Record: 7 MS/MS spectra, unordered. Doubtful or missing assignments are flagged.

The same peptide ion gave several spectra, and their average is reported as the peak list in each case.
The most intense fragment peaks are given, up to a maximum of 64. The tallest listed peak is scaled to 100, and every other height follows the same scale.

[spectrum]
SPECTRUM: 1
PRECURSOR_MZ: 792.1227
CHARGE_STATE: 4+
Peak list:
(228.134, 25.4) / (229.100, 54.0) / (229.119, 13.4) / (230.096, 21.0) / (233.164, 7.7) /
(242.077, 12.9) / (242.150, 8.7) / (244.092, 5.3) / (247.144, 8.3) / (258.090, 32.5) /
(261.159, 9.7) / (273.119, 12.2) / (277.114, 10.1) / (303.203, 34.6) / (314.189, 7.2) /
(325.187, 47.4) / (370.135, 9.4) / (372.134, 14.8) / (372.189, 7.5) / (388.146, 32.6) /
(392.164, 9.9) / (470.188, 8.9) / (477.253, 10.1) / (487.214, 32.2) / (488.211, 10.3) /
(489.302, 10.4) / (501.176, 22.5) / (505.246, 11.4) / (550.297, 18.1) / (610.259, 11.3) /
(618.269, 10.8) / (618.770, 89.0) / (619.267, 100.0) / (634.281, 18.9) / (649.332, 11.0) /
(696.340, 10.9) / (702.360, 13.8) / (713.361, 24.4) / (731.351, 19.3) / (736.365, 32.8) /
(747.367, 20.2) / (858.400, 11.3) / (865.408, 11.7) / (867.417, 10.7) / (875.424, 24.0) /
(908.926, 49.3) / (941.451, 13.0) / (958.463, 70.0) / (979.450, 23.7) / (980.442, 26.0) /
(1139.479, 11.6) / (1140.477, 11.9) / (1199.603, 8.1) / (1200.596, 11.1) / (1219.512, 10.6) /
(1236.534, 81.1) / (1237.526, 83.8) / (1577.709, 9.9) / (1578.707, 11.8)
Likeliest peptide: DSGQVFLQPLN(+0.98)PQYPMIPC(+57.02)NESC(+57.02)SVVGK
Estimated probability: 90%
Lower-ranked matches: DSGQVFLQPLNPQYPMIPC(+57.02)N(+0.98)ESC(+57.02)SVVGK (5%)
The fragments leave the site open.
Matched peaks, taking the likeliest candidate: 242.077 = b3-H2O; 273.119 = int SGQ; 303.203 = y3; 370.135 = b4-H2O; 372.134 = int PC(+57.02)N; 372.189 = int SGQV; 388.146 = b4; 392.164 = int YPM; 470.188 = b5-NH3; 487.214 = b5; 488.211 = b5 iso1; 489.302 = y5; 501.176 = int PC(+57.02)NE; 505.246 = int YPMI; 610.259 = y11-NH3²⁺; 618.770 = y11²⁺; 619.267 = y11²⁺ iso1; 634.281 = b6; 649.332 = y6; 736.365 = y7; 747.367 = b7; 858.400 = b8-NH3; 865.408 = y8; 875.424 = b8; 979.450 = y9; 980.442 = y9 iso1; 1139.479 = y10; 1140.477 = y10 iso1; 1200.596 = b11; 1219.512 = y11-NH3; 1236.534 = y11; 1237.526 = y11 iso1; 1577.709 = y14; 1578.707 = y14 iso1

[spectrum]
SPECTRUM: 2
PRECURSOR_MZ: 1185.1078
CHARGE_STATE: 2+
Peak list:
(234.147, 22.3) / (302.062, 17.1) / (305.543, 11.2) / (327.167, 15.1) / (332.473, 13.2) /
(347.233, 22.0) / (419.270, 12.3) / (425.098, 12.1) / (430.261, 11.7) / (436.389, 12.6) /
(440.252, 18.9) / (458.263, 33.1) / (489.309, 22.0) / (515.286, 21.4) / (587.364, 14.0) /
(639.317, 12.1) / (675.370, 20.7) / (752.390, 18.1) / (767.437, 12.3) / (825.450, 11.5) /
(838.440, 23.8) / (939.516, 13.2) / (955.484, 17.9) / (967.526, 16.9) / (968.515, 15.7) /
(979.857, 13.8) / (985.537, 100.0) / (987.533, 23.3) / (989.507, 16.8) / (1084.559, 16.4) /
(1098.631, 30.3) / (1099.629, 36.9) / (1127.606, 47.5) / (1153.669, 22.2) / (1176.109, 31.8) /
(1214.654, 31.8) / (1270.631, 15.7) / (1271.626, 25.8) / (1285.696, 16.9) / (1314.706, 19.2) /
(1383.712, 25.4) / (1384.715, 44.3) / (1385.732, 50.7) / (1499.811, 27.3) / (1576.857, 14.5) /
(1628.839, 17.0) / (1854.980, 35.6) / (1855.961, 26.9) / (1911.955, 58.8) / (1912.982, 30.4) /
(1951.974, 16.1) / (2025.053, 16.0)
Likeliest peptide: DTKLGPEEITADIPN(+0.98)VGEAALSK
Estimated probability: 99%
Matched peaks: 234.147 = y2; 327.167 = b3-H2O; 347.233 = y3; 440.252 = b4-H2O; 458.263 = b4; 489.309 = y5; 515.286 = b5; 675.370 = y7; 968.515 = y10-H2O; 1084.559 = b10; 1099.629 = y11; 1127.606 = y22²⁺; 1176.109 = prec-H2O²⁺; 1214.654 = y12; 1270.631 = b12; 1285.696 = y13; 1383.712 = b13; 1499.811 = y15; 1628.839 = y16; 1854.980 = y18; 1855.961 = y18 iso1; 1911.955 = y19; 1912.982 = y19 iso1; 1951.974 = b19; 2025.053 = y20

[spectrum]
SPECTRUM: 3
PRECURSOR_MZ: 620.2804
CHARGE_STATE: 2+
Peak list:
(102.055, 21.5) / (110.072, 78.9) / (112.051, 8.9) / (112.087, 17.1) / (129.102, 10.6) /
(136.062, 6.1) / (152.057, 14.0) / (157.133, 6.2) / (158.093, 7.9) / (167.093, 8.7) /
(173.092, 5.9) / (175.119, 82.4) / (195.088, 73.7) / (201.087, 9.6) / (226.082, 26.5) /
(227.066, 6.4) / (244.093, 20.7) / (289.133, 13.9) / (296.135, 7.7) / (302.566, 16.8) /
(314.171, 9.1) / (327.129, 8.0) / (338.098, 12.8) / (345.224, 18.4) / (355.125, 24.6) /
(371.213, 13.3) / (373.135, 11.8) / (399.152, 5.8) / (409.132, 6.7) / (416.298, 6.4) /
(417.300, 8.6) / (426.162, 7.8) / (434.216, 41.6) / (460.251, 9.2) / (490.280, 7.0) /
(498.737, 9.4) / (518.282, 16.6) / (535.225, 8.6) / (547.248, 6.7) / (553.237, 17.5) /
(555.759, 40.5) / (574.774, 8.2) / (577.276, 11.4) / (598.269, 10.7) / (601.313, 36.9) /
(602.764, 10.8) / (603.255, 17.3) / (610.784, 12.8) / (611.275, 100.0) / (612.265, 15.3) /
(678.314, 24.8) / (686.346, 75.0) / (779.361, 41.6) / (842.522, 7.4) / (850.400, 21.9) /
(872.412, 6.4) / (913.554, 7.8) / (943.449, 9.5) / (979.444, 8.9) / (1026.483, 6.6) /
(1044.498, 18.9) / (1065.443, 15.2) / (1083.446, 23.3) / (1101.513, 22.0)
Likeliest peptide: ENEATC(+57.02)FGRR
Estimated probability: 90%
Matched peaks: 102.055 = a1; 112.087 = immonium R-NH3; 158.093 = y1-NH3; 173.092 = int AT; 175.119 = y1; 201.087 = int EA; 226.082 = b2-H2O; 227.066 = b2-NH3; 244.093 = b2; 355.125 = b3-H2O; 371.213 = y3-NH3; 373.135 = b3; 426.162 = b4-H2O; 434.216 = y7²⁺; 498.737 = y8²⁺; 518.282 = y4-NH3; 547.248 = y9-NH3²⁺; 555.759 = y9²⁺; 611.275 = prec-H2O²⁺; 678.314 = y5-NH3; 779.361 = y6-NH3; 850.400 = y7-NH3; 979.444 = y8-NH3; 1065.443 = b9

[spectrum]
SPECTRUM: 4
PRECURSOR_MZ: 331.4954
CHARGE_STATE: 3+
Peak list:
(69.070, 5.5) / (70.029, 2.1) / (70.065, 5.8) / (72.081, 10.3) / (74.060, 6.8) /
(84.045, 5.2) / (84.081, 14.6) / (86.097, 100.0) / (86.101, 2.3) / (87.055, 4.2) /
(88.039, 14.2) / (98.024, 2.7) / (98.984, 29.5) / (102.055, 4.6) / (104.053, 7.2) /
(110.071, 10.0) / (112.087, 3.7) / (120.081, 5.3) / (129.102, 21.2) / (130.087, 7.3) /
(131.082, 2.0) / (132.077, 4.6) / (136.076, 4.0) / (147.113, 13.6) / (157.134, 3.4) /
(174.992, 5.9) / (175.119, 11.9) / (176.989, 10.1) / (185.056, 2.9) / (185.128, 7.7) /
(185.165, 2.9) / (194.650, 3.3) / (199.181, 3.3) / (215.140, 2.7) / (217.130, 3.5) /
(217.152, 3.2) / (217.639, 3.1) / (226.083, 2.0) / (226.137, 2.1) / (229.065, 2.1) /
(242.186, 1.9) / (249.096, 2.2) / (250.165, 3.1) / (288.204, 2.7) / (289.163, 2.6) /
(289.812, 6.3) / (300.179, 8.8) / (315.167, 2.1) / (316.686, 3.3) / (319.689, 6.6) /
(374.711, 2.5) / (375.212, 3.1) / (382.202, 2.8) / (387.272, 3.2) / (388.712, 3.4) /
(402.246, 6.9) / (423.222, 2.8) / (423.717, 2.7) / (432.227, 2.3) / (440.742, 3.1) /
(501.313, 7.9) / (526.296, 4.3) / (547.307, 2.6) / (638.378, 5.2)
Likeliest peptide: DNMDELKK
Estimated probability: 98%
Matched peaks: 74.060 = y1²⁺; 84.045 = immonium E-H2O; 84.081 = immonium K-NH3; 86.097 = immonium L/I; 87.055 = immonium N; 88.039 = a1; 102.055 = immonium E; 104.053 = immonium M; 129.102 = y1-H2O; 130.087 = y1-NH3; 147.113 = y1; 194.650 = y3²⁺; 250.165 = y4-H2O²⁺; 316.686 = y5²⁺; 382.202 = y6²⁺

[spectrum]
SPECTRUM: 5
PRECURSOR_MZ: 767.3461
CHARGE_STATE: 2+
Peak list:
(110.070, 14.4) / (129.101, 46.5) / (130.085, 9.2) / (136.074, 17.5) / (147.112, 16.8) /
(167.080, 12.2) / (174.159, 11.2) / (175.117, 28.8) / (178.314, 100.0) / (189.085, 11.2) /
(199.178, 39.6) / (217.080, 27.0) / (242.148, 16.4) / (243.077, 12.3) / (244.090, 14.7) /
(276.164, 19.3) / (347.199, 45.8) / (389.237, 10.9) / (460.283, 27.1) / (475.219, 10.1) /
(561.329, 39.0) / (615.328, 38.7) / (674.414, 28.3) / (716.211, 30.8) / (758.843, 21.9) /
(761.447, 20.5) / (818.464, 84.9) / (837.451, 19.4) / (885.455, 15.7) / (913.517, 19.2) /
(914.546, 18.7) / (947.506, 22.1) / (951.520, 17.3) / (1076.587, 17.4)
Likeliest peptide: E(-18.01)MDDNEGSLTLATR
Estimated probability: 99%
Matched peaks: 175.117 = y1; 243.077 = b2; 244.090 = int NE; 276.164 = y2; 347.199 = y3; 460.283 = y4; 561.329 = y5; 674.414 = y6; 716.211 = b6; 761.447 = y7; 818.464 = y8; 947.506 = y9

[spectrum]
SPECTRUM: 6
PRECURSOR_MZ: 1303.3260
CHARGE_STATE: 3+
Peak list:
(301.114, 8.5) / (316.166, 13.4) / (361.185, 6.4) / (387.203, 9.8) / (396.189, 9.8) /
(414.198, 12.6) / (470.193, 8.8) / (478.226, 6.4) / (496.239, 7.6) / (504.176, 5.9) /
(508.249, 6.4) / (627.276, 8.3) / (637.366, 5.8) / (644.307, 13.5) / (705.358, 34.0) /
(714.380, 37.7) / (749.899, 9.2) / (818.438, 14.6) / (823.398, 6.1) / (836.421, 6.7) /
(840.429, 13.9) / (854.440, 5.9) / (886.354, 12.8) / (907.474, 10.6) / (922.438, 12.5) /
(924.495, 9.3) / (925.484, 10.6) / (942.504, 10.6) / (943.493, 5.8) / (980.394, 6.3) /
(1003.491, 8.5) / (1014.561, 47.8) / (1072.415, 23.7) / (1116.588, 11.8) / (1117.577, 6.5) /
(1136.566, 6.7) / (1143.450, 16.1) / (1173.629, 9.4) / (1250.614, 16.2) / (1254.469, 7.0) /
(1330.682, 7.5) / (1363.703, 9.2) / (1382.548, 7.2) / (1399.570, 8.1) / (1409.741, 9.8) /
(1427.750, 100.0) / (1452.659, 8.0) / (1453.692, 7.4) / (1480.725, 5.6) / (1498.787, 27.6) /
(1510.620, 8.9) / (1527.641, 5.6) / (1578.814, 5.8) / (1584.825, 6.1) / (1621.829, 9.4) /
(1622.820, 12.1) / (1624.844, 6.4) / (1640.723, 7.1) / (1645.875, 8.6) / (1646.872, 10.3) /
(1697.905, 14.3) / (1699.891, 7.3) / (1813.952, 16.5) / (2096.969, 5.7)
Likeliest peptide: DNALMLSLLEEN(+0.98)KLLPDEQYTLLNTLSQQAFGER
Estimated probability: 35%
Lower-ranked matches: DNALMLSLLEENKLLPDEQYTLLN(+0.98)TLSQQAFGER (15%); DNALMLSLLEENKLLPDEQ(+0.98)YTLLNTLSQQAFGER (5%)
The fragments leave the site open.
Matched peaks, taking the likeliest candidate: 301.114 = b3; 361.185 = y3; 396.189 = b4-H2O; 414.198 = b4; 508.249 = y4; 840.429 = b8-H2O; 922.438 = y8; 1136.566 = y10; 1250.614 = y11; 1363.703 = y12

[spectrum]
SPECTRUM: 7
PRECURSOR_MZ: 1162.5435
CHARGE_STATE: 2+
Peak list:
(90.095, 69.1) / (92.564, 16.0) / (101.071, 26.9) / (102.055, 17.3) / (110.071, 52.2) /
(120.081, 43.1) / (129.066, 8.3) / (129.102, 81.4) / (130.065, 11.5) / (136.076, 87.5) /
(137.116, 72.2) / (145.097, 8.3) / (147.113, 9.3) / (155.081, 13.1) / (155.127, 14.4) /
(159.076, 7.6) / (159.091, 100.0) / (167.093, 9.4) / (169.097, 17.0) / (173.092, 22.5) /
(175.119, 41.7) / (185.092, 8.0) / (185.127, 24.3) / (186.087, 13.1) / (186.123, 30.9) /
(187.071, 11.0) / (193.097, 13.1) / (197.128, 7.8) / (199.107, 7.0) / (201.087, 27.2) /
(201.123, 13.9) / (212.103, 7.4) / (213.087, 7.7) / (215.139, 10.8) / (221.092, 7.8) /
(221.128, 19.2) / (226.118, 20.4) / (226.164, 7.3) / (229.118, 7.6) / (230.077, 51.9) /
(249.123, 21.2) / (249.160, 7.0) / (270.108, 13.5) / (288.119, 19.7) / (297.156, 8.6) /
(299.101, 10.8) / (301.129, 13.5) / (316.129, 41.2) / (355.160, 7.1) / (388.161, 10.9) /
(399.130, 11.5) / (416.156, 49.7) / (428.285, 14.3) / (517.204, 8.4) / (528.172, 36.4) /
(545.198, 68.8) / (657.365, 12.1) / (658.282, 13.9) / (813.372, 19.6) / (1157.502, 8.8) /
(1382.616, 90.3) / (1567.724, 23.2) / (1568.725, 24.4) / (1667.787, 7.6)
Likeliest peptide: DNWEIVGKPQSQEAYGCMLR
Estimated probability: 90%
Matched peaks: 101.071 = immonium Q; 102.055 = immonium E; 136.076 = immonium Y; 159.091 = immonium W; 175.119 = y1; 230.077 = b2; 388.161 = a3; 399.130 = b3-NH3; 416.156 = b3; 517.204 = a4; 528.172 = b4-NH3; 545.198 = b4; 658.282 = b5; 813.372 = y7; 1157.502 = y10; 1567.724 = y14; 1568.725 = y14 iso1

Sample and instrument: In terms of species, the sample is from Escherichia coli. MS2 fragmentation method: HCD.